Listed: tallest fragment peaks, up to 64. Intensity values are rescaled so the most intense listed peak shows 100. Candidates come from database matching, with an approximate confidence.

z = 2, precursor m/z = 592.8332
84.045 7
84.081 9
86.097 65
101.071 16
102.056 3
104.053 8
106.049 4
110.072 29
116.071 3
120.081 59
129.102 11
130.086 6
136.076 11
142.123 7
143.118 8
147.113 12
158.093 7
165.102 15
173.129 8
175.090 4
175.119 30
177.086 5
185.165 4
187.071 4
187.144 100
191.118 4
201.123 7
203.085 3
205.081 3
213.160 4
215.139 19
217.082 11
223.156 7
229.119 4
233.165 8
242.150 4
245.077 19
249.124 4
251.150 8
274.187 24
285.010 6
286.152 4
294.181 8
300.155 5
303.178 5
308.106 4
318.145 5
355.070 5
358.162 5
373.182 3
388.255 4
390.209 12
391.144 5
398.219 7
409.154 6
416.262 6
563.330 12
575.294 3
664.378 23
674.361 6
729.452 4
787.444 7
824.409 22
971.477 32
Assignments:
- 175.119: y1 +R
- 274.187: y2 +V
- 575.294: y4 +WD
- 674.361: y5 +V
- 787.444: y6 +L
- 398.219: b3 +FIH
- 158.093: y1-NH3
- 233.165: a2
- 86.097: imm(L/I)
- 110.072: imm(H)
- 120.081: imm(F)
Best candidate: FIHLVWDVR
Confidence: 0.99
Could also be: none close
PTMs: none
Formula: C58H85N15O12
Precursor error: +1.4 ppm

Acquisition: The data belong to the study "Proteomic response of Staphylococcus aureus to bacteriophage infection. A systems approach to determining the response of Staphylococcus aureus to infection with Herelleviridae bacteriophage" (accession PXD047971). The sample was obtained from Staphylococcus aureus. Sample conditions: strain: SA191REV (sequence type 239); material: cells; medium: LB. Enzyme used for proteolysis: trypsin. The peptides were measured on Q Exactive HF.